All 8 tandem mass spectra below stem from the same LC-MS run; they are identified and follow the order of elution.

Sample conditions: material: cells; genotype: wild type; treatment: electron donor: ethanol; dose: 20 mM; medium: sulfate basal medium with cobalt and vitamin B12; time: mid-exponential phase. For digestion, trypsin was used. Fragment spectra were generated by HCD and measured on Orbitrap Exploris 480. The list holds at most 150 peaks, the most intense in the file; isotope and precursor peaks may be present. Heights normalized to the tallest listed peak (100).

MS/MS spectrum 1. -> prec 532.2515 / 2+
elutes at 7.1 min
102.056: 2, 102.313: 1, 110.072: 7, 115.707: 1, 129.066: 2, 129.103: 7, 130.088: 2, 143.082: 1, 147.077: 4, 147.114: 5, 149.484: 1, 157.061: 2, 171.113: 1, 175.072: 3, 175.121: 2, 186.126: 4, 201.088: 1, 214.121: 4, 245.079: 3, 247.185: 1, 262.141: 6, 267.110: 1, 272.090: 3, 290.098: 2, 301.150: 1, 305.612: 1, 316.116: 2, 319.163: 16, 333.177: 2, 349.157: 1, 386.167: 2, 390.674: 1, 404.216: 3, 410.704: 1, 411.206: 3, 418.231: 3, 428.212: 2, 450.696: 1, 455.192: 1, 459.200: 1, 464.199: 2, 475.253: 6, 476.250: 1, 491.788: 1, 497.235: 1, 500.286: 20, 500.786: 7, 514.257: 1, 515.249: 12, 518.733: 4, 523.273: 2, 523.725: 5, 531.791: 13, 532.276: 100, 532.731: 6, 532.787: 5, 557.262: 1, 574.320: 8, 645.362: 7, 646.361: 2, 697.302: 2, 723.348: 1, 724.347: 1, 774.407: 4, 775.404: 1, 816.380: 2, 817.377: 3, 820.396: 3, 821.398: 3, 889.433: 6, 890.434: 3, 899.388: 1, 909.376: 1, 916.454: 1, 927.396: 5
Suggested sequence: SSDEAVAAADK (prob. 99%)
Bond coverage: 9 of 10 | Protein match: Acyl-CoA synthetase (C3Y92_09500, A0A4P6HLJ4)
Fragment ions:
574.320: y6
129.103: y1-H2O
645.362: y7
475.253: y5
889.433: y9
262.141: y2
147.114: y1
147.077: a2
214.121: int AAA
774.407: y8
175.072: b2
404.216: y4
272.090: b3-H2O
890.434: y9+i
646.361: y7+i
333.177: y3
102.056: imm E
316.116: int DEA
290.098: b3
130.088: y1-NH3
157.061: b2-H2O
899.388: b10-H2O
775.404: y8+i

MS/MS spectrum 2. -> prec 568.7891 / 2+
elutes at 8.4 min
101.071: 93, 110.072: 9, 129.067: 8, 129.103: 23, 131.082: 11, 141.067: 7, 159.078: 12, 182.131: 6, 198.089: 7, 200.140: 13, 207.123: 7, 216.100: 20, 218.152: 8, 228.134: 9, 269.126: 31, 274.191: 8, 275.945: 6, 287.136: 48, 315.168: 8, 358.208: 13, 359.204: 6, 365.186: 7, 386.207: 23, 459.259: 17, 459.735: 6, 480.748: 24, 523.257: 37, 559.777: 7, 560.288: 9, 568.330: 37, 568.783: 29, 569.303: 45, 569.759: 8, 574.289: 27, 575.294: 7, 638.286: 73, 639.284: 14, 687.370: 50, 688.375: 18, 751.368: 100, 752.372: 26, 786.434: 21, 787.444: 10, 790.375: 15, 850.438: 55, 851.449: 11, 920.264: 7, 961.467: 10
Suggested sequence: ASQVIDGTM(ox)AK (prob. 99%)
Bond coverage: 7 of 10 | Protein match: Glyceraldehyde-3-phosphate dehydrogenase (gap, A0A4P6HKA0)
Fragment ions:
751.368: y7
101.071: imm Q
638.286: y6
850.438: y8
687.370: y7-CH4SO
287.136: b3
523.257: y5
269.126: b3-H2O
574.289: y6-CH4SO
752.372: y7+i
480.748: y9-H2O^2
129.103: y1-H2O
386.207: b4
786.434: y8-CH4SO
216.100: int SQ
688.375: y7-CH4SO+i
459.259: y5-CH4SO
639.284: y6+i
200.140: y2-H2O
358.208: a4
159.078: b2
131.082: a2
851.449: y8+i
961.467: y9-NH3
787.444: y8-CH4SO+i
228.134: int QV
315.168: int SQV
218.152: y2
198.089: int SQ-H2O
141.067: b2-H2O
575.294: y6-CH4SO+i
559.777: prec-H2O^2
365.186: y3

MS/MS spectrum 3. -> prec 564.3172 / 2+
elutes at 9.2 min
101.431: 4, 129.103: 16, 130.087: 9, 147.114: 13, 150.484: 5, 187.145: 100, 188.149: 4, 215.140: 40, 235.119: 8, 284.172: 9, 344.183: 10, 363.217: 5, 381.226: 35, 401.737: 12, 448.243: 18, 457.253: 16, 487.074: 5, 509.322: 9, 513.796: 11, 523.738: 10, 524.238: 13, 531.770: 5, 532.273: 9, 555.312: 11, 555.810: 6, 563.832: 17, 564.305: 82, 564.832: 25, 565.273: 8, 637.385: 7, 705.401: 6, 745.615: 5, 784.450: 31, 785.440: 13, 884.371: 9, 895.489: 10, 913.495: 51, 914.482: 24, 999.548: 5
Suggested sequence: TLEFQKPHK (prob. 99%)
Bond coverage: 8 of 8 | Protein match: GTP pyrophosphokinase (C3Y92_03995, A0A4P6HI20)
Fragment ions:
187.145: a2
913.495: y7
215.140: b2
381.226: y3
784.450: y6
448.243: y7-H2O^2
129.103: y1-H2O
457.253: y7^2
147.114: y1
513.796: y8^2
555.312: prec-H2O^2
344.183: b3
895.489: y7-H2O
130.087: y1-NH3
509.322: y4
284.172: y2
235.119: int PH
637.385: y5
555.810: prec-H2O^2+i
363.217: y3-H2O
188.149: a2+i

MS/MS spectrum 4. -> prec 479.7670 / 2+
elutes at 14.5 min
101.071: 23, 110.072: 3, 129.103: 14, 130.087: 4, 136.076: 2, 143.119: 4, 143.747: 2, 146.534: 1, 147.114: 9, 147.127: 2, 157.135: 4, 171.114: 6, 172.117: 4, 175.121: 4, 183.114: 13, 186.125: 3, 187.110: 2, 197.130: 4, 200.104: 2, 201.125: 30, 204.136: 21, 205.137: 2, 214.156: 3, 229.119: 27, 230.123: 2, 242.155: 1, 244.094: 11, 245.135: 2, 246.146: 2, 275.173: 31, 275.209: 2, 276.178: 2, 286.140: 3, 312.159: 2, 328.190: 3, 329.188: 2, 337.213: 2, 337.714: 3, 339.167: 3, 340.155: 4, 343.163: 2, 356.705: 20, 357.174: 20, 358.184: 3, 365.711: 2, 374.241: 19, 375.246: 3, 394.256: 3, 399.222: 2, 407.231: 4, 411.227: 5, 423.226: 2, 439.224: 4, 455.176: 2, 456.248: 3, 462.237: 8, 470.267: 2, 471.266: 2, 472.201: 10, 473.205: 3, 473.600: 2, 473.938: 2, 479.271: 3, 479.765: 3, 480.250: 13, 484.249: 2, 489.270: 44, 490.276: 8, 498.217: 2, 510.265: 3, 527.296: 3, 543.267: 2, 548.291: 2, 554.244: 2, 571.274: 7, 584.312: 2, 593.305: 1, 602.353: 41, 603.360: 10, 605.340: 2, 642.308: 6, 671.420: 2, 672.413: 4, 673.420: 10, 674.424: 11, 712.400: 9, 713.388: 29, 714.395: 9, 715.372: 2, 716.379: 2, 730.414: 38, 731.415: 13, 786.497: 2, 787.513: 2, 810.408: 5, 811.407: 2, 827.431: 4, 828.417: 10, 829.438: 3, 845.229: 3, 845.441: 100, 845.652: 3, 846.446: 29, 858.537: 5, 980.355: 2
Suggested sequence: IDQIDVAGK (prob. 99%)
Bond coverage: 8 of 8 | Protein match: Phosphoglycerate kinase (pgk, A0A4P6HL23)
Fragment ions:
845.441: y8
489.270: y5
602.353: y6
730.414: y7
275.173: y3
201.125: a2
846.446: y8+i
713.388: y7-NH3
229.119: b2
101.071: imm Q
204.136: y2
356.705: y7-H2O^2
374.241: y4
129.103: y1-H2O
731.415: y7+i
244.094: int DQ
828.417: y8-NH3
603.360: y6+i
712.400: y7-H2O
714.395: y7-NH3+i
147.114: y1
490.276: y5+i
171.114: int VA
827.431: y8-H2O
130.087: y1-NH3
143.119: int VA-CO
340.155: b3-NH3
456.248: int QIDV
328.190: int IDV
186.125: y2-H2O
375.246: y4+i
479.765: prec^2
286.140: int DVA
339.167: b3-H2O
423.226: y8^2
365.711: y7^2
187.110: y2-NH3
276.178: y3+i
470.267: b4
329.188: a3
230.123: b2+i
343.163: int DVAG
205.137: y2+i

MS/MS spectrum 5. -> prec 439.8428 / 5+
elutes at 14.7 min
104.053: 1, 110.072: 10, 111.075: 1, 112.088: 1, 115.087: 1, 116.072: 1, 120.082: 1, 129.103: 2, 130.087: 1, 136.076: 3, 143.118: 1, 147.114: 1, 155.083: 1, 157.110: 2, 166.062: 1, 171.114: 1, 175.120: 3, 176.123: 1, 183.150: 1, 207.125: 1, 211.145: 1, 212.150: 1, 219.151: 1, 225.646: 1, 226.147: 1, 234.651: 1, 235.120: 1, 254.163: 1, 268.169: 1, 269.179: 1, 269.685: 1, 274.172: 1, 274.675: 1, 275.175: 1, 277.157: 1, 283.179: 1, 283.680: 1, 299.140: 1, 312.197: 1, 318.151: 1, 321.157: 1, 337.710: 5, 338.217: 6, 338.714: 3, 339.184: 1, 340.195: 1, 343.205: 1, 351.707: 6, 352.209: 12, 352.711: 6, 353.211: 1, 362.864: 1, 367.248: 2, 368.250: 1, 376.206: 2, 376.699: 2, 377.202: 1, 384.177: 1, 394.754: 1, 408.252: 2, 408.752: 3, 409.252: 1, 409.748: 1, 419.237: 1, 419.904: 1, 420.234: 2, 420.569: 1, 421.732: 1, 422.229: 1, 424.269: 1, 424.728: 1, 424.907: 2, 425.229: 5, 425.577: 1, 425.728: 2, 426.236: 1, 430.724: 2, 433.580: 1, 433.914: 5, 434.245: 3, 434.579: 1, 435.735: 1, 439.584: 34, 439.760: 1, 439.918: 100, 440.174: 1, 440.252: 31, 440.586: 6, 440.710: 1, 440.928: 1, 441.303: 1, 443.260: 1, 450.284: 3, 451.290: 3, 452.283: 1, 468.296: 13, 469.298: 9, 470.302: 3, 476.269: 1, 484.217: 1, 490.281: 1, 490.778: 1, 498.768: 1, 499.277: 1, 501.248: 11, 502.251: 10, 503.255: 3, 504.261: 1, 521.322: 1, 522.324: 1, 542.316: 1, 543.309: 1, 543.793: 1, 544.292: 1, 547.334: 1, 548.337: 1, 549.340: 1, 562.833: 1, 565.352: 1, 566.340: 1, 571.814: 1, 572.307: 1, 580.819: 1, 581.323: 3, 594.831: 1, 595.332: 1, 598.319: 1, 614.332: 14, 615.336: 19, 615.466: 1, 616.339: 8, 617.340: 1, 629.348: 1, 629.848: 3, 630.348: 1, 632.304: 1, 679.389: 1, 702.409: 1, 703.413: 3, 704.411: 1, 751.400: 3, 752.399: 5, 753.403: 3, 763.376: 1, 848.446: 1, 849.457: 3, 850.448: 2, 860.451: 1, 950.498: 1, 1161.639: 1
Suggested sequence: KGVSAVHYPGLPTHPGHELAK (prob. 90%)
Bond coverage: 7 of 20 | Protein match: Cystathionine beta-lyase (C3Y92_16230, A0A4P6HPS0)
Fragment ions:
110.072: imm H
751.400: y7
136.076: imm Y
376.206: y7^2
129.103: y1-H2O
594.831: b12-H2O^2
111.075: imm H+i
498.768: b10^2
543.793: y10^2
362.864: y10^3
544.292: y10^2+i
679.389: b7
595.332: b12-H2O^2+i
421.732: b8^2
147.114: y1
340.195: b7^2
443.260: b5
130.087: y1-NH3
435.735: y8-H2O^2
268.169: b3-NH3
Probably mixed in: RPLTPHLYYR, 3+, precursor 439.25. Ions: y1 175.120, b2 254.163, b3 367.248, b4 468.296, y3 501.248, y4 614.332, b6 702.409, y6 848.446

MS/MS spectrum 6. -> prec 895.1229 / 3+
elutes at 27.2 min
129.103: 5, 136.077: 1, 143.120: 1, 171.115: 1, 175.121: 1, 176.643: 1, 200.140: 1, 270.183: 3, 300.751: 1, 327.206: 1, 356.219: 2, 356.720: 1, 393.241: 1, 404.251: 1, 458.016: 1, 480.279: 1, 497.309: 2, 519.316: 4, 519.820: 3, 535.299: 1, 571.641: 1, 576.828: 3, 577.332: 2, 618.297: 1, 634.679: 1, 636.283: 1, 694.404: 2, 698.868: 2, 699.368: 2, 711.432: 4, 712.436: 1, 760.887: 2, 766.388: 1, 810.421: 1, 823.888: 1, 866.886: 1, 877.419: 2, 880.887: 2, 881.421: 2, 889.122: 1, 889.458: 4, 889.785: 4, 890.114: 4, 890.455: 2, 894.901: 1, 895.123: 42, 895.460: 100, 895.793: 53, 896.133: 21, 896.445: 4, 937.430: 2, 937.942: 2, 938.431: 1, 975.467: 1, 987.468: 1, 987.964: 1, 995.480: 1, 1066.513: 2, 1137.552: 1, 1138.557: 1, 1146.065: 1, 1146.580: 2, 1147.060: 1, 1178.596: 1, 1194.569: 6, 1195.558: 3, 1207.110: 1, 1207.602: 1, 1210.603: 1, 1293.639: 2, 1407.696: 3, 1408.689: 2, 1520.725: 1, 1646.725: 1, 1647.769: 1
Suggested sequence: HVRPMALGYFDEDDNLVPVSRPR (prob. 90%)
Bond coverage: 8 of 22 | Protein match: Aminoglycoside phosphotransferase (C3Y92_07840, A0A4P6HJU8)
Fragment ions:
895.460: prec^3+i
895.793: prec^3+2i
895.123: prec^3
896.133: prec^3+3i
889.458: prec-NH3^3
890.114: prec-NH3^3+2i
889.785: prec-NH3^3+i
519.316: y9^2
711.432: y6
576.828: y10^2
519.820: y9^2+i
890.455: prec-NH3^3+3i
698.868: y12^2
880.887: b15^2
356.219: y6^2
699.368: y12^2+i
694.404: y6-NH3
937.430: b16^2
577.332: y10^2+i
1137.552: y20-NH3^2
712.436: y6+i
889.122: prec-H2O^3
1646.725: b14
1146.065: y20^2
136.077: imm Y
356.720: y6^2+i
393.241: b3
175.121: y1
327.206: int NLV

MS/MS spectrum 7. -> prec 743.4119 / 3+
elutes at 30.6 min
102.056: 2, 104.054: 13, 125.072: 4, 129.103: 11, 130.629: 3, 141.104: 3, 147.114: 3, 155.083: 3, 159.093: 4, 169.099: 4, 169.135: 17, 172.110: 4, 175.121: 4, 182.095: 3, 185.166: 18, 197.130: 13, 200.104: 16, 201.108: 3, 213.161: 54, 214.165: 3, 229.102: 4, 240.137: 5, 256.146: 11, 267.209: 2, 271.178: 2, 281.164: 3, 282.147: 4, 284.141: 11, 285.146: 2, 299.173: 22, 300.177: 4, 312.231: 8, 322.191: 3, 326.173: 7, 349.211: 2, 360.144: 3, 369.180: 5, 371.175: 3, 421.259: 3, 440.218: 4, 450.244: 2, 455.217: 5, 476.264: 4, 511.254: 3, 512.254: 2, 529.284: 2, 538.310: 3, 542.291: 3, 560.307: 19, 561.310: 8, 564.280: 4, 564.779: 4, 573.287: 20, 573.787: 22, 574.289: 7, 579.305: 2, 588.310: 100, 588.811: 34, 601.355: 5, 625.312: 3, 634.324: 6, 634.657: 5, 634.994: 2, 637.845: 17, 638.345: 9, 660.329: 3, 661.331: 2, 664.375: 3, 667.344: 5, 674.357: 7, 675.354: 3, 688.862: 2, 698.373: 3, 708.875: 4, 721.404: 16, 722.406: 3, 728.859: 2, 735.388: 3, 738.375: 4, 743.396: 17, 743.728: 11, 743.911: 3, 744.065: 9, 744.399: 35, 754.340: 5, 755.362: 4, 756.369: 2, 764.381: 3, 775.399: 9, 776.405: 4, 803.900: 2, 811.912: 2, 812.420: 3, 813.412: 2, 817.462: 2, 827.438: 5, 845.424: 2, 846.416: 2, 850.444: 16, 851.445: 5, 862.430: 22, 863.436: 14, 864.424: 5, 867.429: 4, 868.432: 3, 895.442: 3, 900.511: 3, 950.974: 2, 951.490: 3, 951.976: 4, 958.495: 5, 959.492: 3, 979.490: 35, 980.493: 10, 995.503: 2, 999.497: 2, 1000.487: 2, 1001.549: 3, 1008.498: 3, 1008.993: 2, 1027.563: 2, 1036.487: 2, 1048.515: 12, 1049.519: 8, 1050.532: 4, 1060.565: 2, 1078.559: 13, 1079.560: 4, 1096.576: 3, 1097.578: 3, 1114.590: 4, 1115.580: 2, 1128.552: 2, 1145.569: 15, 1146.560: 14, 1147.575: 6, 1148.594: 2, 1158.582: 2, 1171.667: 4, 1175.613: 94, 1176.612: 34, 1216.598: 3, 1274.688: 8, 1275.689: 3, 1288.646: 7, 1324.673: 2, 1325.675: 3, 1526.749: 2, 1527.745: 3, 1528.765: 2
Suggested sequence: RSMILPEMVGLTFAVHNGKK (prob. 90%)
Bond coverage: 7 of 19 | Protein match: Small ribosomal subunit protein uS19 (rpsS, A0A4P6I3I0)
Fragment ions:
104.054: imm M
129.103: y1-H2O
601.355: b5
958.495: b8
1171.667: y11
1114.590: b10
1001.549: y9
147.114: y1
1096.576: b10-H2O
959.492: b8+i
1097.578: b10-H2O+i
900.511: y8
529.284: b9^2
1027.563: y19-H2O^2
102.056: imm E
Probably mixed in: QAVPAAEAANELKTPMMAPWSTNPNTTK, 4+, precursor 743.12. Ions: b2 200.104, b3 299.173, y3 349.211, y5 560.307, b7 667.344, y6 674.357, y7 775.399, y8 862.430, y9 1048.515, y10 1145.569, y11 1216.598

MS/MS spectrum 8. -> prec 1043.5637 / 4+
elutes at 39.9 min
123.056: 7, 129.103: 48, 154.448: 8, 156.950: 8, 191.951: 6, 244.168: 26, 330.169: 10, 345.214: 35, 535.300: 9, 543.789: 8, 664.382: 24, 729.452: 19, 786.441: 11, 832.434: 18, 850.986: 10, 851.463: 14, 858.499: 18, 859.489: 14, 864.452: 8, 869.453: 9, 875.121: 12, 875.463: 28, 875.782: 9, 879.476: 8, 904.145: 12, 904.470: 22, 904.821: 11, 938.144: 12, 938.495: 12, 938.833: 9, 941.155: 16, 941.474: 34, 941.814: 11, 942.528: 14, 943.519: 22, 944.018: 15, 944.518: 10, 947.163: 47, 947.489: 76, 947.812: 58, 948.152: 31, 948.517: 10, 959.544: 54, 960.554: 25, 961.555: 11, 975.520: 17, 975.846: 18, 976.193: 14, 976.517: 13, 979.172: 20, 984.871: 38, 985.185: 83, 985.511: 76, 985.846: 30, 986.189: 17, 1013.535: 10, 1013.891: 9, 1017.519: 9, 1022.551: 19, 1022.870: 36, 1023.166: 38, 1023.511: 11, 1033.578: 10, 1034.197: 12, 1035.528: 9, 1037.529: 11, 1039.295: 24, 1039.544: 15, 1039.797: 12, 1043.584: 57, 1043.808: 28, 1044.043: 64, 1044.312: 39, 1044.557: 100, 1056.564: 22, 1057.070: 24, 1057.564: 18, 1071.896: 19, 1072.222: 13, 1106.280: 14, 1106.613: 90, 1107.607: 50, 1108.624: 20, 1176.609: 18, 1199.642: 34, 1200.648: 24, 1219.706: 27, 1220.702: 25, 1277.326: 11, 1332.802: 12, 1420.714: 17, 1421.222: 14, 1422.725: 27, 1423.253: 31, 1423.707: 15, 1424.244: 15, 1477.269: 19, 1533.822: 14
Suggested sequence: FPIRTTPEGSIKPFEGKPEPGDLESELLFTETALVTPK (prob. 90%)
Bond coverage: 17 of 37 | Protein match: Adenylyl-sulfate reductase subunit beta (aprB, A0A4P6HNY9)
Fragment ions:
1106.613: y10
959.544: y9
1107.607: y10+i
129.103: y1-H2O
947.163: b26^3
345.214: y3
1199.642: b11
875.463: b24^3+i
1219.706: y11
1422.725: y26^2
244.168: y2
1220.702: y11+i
960.554: y9+i
1200.648: b11+i
664.382: b12^2
1039.295: prec-NH3^4
1057.070: b19^2+i
1056.564: b19^2
943.519: b17^2
1022.551: b28^3
729.452: y7
858.499: y8
1057.564: b19^2+2i
944.018: b17^2+i
1039.544: prec-NH3^4+i
942.528: y9-NH3
904.145: b25^3
1039.797: prec-NH3^4+2i
875.121: b24^3
1332.802: y12
786.441: b14^2
961.555: y9+2i
330.169: int LES
944.518: b17^2+2i
543.789: b10^2
879.476: b16^2